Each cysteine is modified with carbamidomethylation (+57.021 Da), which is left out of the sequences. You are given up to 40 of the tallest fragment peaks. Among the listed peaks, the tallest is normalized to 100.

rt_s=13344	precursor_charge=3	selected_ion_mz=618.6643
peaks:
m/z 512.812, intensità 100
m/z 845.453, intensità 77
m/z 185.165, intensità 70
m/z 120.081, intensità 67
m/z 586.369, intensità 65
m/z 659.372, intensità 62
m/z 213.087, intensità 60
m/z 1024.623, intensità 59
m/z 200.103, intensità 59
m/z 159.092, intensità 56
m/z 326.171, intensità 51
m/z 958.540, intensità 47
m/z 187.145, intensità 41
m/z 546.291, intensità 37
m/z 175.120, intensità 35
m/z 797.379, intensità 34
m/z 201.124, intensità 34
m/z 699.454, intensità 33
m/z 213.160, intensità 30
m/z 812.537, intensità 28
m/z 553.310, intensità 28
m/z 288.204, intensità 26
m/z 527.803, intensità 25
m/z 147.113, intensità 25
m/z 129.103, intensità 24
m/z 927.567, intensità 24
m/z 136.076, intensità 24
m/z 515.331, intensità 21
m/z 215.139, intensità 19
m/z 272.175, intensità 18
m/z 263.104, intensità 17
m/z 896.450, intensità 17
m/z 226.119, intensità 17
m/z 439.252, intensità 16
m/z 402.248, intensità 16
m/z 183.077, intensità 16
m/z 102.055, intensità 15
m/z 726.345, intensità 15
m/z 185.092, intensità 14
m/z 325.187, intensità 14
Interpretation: AQVTGDPGAVLWLEEIR 0.99
Molecular formula: C83H132N22O26
Protein match: Ras GTPase-activating-like protein IQGAP3 (IQGAP3, Q86VI3)
Protein's organism: Homo sapiens
Precursor neutral mass: 1852.971 Da
Stretches of unproven order: A1-Q2, V3-G8
Fragment assignments: 102.06 [imm E] | 159.09 [imm W] | 175.12 [y1] | 183.08 [b2-NH3] | 200.10 [b2] | 226.12 [internal-PGA] | 288.20 [y2] | 325.19 [internal-PGAV] | 546.29 [y4] | 659.37 [y5] | 726.35 [b8] | 797.38 [b9] | 845.45 [y6] | 896.45 [b10] | 958.54 [y7]

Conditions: In terms of species, the sample is from Homo sapiens. Sample conditions: material: cells; extract: HLA class I bound peptides (immunoprecipitation); fraction: SCX fraction 2. Fragmentation type: HCD.